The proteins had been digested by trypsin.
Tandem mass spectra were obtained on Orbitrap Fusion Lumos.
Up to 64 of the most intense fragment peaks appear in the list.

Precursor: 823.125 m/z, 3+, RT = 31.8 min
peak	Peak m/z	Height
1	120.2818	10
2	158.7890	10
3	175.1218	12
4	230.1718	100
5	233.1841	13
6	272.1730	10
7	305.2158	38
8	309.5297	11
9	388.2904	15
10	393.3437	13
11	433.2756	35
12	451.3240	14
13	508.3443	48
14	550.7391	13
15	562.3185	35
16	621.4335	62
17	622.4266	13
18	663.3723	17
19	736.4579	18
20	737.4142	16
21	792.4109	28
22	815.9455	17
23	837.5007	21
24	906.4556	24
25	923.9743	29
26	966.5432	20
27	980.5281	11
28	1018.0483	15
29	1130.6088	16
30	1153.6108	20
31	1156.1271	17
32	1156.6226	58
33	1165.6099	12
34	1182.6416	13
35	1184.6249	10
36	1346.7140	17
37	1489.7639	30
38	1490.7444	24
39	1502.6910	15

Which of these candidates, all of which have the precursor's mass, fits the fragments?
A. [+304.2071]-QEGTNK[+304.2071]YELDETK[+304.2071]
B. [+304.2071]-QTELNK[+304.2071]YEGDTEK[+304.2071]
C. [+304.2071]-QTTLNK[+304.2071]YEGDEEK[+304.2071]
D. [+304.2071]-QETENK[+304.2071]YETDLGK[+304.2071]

Final answer: D, [+304.2071]-QETENK[+304.2071]YETDLGK[+304.2071].

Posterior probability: 99%
Fragment matches: 305.2158 -> intact tag, 433.2756 -> b1, 451.3240 -> y1, 508.3443 -> y2, 562.3185 -> b2, 621.4335 -> y3, 663.3723 -> b3, 736.4579 -> y4, 792.4109 -> b4, 815.9455 -> b8++, 837.5007 -> y5, 906.4556 -> b5, 923.9743 -> b10++, 966.5432 -> y6, 980.5281 -> b11++, 1018.0483 -> y12++